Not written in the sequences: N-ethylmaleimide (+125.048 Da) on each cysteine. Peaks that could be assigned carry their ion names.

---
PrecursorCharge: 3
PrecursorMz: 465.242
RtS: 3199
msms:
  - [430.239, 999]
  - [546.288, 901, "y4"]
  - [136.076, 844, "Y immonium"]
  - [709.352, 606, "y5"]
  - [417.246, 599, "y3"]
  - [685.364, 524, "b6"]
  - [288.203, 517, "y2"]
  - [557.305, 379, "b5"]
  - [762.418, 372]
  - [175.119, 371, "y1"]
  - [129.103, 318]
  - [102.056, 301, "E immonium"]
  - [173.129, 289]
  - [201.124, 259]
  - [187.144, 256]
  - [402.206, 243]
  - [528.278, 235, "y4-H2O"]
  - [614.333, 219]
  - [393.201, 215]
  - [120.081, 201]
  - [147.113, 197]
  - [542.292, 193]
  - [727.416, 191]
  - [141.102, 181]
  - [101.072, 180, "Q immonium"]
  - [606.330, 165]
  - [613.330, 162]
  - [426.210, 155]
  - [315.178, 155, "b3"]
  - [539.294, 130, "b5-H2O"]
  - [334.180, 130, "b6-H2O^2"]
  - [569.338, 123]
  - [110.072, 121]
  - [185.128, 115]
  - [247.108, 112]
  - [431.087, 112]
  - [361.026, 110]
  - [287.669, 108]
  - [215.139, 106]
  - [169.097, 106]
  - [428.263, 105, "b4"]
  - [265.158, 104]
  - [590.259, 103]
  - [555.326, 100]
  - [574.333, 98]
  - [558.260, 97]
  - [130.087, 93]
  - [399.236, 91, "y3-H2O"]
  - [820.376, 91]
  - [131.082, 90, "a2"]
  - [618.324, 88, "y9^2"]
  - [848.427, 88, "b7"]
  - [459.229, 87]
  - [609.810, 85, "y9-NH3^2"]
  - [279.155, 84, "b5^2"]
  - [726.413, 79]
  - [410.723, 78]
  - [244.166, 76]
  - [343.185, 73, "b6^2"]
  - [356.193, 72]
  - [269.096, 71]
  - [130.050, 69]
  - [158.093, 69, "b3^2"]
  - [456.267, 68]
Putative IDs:
* GTRLEQYEQ(deam)IR, 99%
Mods: deamidation on Q9
Molecular formula: C59H96N18O21
Share of listed intensity explained: 49%
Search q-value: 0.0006
Protein's organism: Drosophila melanogaster
Stretches of unproven order: G1-T2

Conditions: Species: Drosophila melanogaster. Conditions of this sample: strain: S2R+; material: cells; silac mix: Hakai knockdown (heavy) vs lacZ control knockdown (light), forward. Digestion of the proteins employed trypsin. Instrument: Q Exactive Plus, HCD.